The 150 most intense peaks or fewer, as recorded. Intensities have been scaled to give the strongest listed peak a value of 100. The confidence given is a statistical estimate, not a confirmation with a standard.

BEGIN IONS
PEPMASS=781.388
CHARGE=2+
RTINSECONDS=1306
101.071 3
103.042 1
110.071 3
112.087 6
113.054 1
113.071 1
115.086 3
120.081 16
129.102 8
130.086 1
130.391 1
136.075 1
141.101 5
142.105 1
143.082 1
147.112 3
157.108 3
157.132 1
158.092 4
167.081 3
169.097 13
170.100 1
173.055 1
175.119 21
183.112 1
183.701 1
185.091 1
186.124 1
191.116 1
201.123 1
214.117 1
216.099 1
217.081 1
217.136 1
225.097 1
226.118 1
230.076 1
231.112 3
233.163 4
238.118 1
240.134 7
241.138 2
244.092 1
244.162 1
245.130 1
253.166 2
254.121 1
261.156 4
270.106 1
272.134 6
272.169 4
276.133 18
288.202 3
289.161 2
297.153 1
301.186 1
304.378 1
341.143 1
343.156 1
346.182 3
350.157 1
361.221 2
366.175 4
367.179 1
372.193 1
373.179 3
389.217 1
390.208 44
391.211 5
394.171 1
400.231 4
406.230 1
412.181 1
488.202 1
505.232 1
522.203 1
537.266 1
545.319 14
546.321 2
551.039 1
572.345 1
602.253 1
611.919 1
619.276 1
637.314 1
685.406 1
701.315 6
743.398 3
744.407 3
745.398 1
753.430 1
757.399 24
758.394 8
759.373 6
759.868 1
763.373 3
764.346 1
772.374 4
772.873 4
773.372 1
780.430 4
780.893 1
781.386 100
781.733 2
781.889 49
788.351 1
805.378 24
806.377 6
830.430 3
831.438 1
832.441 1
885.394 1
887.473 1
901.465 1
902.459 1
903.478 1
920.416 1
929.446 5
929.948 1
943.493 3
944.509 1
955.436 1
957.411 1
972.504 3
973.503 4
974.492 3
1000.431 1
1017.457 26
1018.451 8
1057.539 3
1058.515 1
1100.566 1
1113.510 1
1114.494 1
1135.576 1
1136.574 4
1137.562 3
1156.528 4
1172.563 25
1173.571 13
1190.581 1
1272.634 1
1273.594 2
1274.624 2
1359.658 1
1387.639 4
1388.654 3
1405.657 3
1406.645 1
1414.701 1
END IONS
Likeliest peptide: GAFLRPDSVNDTNR
Confidence in the match: almost certain
Monoisotopic mass: 1560.7645 Da | Bonds covered: 9 of 13 | Stretches of unproven order: G1-F3, P6-D7, S8-V9
Interpreted peaks: 175.119 [y1], 289.161 [y2], 390.208 [y3], 505.232 [y4], 619.276 [y5], 805.378 [y7], 1017.457 [y9], 276.133 [b3], 389.217 [b4], 545.319 [b5], 757.399 [b7], 943.493 [b9], 1057.539 [b10], 1172.563 [b11], 637.314 [b12²⁺], 157.108 [y1-H2O], 158.092 [y1-NH3], 272.134 [y2-NH3], 373.179 [y3-NH3], 488.202 [y4-NH3], 602.253 [y5-NH3], 701.315 [y6-NH3], 788.351 [y7-NH3], 1000.431 [y9-NH3], 1156.528 [y10-NH3], 101.071 [a2], 361.221 [a4], 772.374 [prec-H2O²⁺], 772.873 [prec-NH3²⁺], 781.386 [prec²⁺], 186.124 [int. VN-CO], 214.117 [int. VN], 216.099 [int. TN], 217.081 [int. DT], 230.076 [int. ND], 233.163 [int. FL-CO], 261.156 [int. FL], 112.087 [immonium R-NH3], 120.081 [immonium F], 391.211 [y3 iso1], 546.321 [b5 iso1], 773.372 [prec-NH3²⁺ iso1], 781.889 [prec²⁺ iso1], 806.377 [y7 iso1], 1173.571 [b11 iso1]

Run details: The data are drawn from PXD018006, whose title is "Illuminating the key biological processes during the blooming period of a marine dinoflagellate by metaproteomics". Sample origin: Prorocentrum donghaiense. Digestion: trypsin. The instrument was Q Exactive HF, and the fragmentation method was HCD.